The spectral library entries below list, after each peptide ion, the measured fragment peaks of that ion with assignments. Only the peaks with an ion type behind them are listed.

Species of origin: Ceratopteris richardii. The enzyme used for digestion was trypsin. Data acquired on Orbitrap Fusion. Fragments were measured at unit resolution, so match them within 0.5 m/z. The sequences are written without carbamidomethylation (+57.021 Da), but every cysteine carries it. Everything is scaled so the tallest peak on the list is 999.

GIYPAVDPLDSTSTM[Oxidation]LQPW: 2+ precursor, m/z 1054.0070
302.06:85 <y2>
601.30:107 <b6>
716.28:113 <b7>
926.46:113 <b9>
979.59:71 <y8>
1041.58:130 <b10>
1181.52:73 <y10>
1229.61:134 <b12>
1373.60:68 <y12-H2O>
1391.73:162 <y12>
1392.66:58 <y12 M+1>
1417.65:106 <b14>
1418.53:56 <b14 M+1>
1506.67:224 <y13>
1507.65:89 <y13 M+1>
1564.82:88 <b15>
1677.83:228 <b16>
1678.79:63 <b16 M+1>
1773.84:81 <y16>
1774.92:49 <y16 M+1>
1805.81:999 <b17>
1806.79:641 <b17 M+1>
Probability: 99%